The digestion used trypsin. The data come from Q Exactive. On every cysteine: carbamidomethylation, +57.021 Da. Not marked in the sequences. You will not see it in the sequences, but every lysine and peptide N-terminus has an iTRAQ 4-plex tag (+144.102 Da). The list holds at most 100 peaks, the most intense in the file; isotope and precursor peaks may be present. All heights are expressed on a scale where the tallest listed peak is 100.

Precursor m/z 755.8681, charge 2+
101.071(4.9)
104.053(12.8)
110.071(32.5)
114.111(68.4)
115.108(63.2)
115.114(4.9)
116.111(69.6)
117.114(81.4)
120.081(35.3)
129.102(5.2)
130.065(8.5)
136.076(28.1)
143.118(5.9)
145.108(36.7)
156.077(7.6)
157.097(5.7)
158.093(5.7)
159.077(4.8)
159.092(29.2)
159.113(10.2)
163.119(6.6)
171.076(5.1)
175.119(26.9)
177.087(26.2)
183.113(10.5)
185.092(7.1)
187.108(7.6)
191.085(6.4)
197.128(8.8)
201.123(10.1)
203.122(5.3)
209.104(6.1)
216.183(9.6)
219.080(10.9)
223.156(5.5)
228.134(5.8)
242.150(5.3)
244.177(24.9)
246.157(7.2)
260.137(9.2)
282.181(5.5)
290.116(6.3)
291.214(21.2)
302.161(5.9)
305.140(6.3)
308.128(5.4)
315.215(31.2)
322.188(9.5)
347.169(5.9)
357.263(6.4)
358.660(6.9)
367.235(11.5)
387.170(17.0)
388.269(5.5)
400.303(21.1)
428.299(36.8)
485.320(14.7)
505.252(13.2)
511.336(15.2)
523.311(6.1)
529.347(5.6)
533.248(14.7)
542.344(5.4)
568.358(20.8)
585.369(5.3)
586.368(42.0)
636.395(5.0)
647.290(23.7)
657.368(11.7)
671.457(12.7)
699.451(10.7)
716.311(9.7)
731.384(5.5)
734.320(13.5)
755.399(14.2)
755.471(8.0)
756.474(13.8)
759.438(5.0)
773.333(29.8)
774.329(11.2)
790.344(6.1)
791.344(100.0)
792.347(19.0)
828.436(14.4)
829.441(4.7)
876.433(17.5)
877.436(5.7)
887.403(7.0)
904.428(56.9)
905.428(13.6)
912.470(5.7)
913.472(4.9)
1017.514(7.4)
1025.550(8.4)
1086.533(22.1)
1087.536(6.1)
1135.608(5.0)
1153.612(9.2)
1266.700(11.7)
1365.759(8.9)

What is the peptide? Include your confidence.
DSWNSGIISVMSA (0.99)

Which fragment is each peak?
177.087 [y(2)+]; 308.128 [y(3)+]; 260.137 [b(1)+]; 347.169 [b(2)+]; 533.248 [b(3)+]; 647.290 [b(4)+]; 734.320 [b(5)+]; 791.344 [b(6)+]; 904.428 [b(7)+]; 1017.514 [b(8)+]; 159.077 [y(2)-H2O+]; 290.116 [y(3)-H2O+]; 716.311 [b(5)-H2O+]; 773.333 [b(6)-H2O+]; 887.403 [b(7)-NH3+]; 1086.533 [b(9)-H2O+]; 505.252 [a(3)+]; 876.433 [a(7)+]; 104.053 [imm. M]; 159.092 [imm. W]; 145.108 [intact tag]; 114.111 [tag reporter]; 115.108 [tag reporter]; 115.114 [tag reporter]; 116.111 [tag reporter]; 117.114 [tag reporter]; 792.347 [b(6)+ M+1]; 877.436 [a(7)+ M+1]; 905.428 [b(7)+ M+1]; 1087.536 [b(9)-H2O+ M+1]